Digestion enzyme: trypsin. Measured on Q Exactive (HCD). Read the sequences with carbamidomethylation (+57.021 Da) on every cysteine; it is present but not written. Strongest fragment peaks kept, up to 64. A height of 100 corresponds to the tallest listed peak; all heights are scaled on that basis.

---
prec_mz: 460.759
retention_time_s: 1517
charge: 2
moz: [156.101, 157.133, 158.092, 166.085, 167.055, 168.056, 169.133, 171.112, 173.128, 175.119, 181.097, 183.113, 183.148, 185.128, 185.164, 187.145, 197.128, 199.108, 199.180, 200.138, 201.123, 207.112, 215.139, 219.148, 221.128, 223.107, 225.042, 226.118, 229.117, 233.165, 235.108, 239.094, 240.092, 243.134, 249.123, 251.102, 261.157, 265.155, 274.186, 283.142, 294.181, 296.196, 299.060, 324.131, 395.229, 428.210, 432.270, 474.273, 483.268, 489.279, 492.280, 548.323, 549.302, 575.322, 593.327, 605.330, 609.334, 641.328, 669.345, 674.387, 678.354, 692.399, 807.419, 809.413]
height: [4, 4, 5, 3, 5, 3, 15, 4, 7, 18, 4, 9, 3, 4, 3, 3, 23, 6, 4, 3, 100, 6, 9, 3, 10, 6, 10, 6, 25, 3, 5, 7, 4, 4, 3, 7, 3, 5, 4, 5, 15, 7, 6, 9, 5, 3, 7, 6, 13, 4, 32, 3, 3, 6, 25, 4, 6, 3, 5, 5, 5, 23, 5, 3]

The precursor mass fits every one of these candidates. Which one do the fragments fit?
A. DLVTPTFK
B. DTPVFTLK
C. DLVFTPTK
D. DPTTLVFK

A. The counts of b and y ions that match are 6 for A, 0 for B, 3 for C and 1 for D.

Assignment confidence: 0.99
Annotation: 171.112 is internal TP-CO | 181.097 is internal TP-H2O | 199.108 is internal TP | 201.123 is a2 | 221.128 is internal TF-CO | 229.117 is b2 | 249.123 is internal TF | 294.181 is y2 | 395.229 is y3 | 474.273 is y4-H2O | 492.280 is y4 | 575.322 is y5-H2O | 593.327 is y5 | 674.387 is y6-H2O | 692.399 is y6